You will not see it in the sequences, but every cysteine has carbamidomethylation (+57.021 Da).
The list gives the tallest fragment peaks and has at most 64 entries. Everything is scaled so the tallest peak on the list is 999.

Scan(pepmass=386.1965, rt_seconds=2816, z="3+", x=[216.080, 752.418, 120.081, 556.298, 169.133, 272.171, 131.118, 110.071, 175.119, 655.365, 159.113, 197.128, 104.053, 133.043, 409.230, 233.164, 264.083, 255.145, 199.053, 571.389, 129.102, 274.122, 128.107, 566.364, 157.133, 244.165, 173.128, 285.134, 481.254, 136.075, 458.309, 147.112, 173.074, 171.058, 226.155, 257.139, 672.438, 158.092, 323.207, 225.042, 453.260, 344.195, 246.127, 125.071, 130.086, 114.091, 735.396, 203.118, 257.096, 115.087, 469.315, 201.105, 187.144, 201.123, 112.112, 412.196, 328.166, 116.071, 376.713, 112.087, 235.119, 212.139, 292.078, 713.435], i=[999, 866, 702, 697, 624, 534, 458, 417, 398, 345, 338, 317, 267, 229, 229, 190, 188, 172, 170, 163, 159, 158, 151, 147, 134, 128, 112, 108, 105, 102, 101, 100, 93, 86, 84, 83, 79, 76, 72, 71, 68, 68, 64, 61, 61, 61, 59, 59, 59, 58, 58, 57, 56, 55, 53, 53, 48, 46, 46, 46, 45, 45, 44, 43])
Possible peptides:
  LCMPVFHPR (99%)
PTMs: only the fixed ones
Elemental formula: C52H81N15O11S2
Mass error: -0.4 ppm
Explained intensity: 59%
Backbone bonds with an ion: 7 of 8
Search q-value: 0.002
Precursor neutral mass: 1155.568 Da
Termini: one end was not made by the enzyme
Explained peaks:
175.119: y1
272.171: y2
409.230: y3
556.298: y4
655.365: y5
752.418: y6
376.713: y6++
274.122: b2
158.092: y1-NH3
255.145: y2-NH3
735.396: y6-NH3
246.127: a2
169.133: int(PV-CO)
197.128: int(PV)
235.119: int(HP)
257.139: int(FH-CO)
264.083: int(CM-CO)
285.134: int(FH)
292.078: int(CM)
328.166: int(MPV)
344.195: int(PVF)
481.254: int(PVFH)
104.053: imm M
110.071: imm H
112.087: imm R-NH3
120.081: imm F
133.043: imm C(cam)

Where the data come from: Biological source: Homo sapiens. Pull-down proteins separated by gel; bands excised and in-gel digested; nanoLC (Easy nLC 1000) coupled to Q Exactive, data-dependent acquisition, MS1 resolution 70,000, m/z 300–1600. enzyme=trypsin. The spectra come from Q Exactive, and fragmentation was by HCD.